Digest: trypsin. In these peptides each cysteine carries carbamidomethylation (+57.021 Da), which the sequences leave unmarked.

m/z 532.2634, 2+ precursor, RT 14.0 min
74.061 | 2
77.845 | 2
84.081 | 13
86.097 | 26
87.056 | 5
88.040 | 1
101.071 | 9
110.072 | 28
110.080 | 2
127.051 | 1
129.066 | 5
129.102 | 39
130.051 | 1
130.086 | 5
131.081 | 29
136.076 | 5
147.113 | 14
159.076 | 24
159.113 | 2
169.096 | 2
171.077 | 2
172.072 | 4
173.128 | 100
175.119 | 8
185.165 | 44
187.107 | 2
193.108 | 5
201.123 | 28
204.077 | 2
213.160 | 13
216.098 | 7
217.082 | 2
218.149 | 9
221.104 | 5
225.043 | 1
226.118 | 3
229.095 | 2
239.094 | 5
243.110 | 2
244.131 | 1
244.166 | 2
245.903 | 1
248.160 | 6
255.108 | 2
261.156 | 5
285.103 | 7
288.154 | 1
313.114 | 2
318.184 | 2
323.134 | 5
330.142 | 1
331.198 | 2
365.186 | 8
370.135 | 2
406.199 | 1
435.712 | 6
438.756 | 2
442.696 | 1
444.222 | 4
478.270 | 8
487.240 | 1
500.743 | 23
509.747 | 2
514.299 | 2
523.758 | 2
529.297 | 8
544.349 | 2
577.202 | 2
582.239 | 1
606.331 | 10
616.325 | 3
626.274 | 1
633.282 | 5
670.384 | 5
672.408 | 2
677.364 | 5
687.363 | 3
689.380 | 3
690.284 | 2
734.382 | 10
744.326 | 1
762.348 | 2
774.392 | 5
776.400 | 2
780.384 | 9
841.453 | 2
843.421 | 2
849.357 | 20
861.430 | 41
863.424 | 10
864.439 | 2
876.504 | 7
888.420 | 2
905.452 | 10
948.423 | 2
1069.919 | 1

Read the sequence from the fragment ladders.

Precursor: m/z 532.2634; charge: 2+; neutral mass: 1062.512 Da.

y series, read from the C-terminus, beginning at water plus a proton (19.018):
y1 147.113: +128.095 = K
y2 218.149: +71.036 = A
y3 365.186: +147.037 = M(+15.99)
y4 478.270: +113.084 = L/I
y5 606.331: +128.061 = Q
y6 677.364: +71.033 = A
y7 734.382: +57.018 = G
y9 905.452: +171.070 = a gap that could be G + N
What is left from the last y ion to MH+: 158.07 = a gap that could be A + S, or G + T

b ions, from the N-terminus, starting at a proton (1.007):
b2 159.076: +158.069 = a gap that could be A + S, or G + T
b3 216.098: +57.022 = G
b4 330.142: +114.044 = N

That gives [gap 158.069]GNGAQLM[Oxidation]AK; these steps do not settle the rest. Mass does not tell L from I, so L stands for either.

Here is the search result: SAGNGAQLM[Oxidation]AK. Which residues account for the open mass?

158.069: SA, 158.069 by calculation
Calculated mass 1062.513 Da; observed 1062.512 Da.

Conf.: 99%
Assignments: 84.081 is imm. K-NH3, 86.097 is imm. L/I, 87.056 is imm. N, 101.071 is imm. Q, 129.102 is y(1)-H2O, 130.086 is y(1)-NH3, 131.081 is a(2), 147.113 is y(1), 159.076 is b(2), 201.123 is y(2)-NH3, 216.098 is b(3), 218.149 is y(2), 229.095 is int. GNG, 243.110 is int. AGN, 313.114 is b(4)-NH3, 330.142 is b(4), 365.186 is y(3), 370.135 is b(5)-NH3, 478.270 is y(4), 606.331 is y(5), 677.364 is y(6), 734.382 is y(7), 841.453 is y(9)-CH4SO, 888.420 is y(9)-NH3, 905.452 is y(9)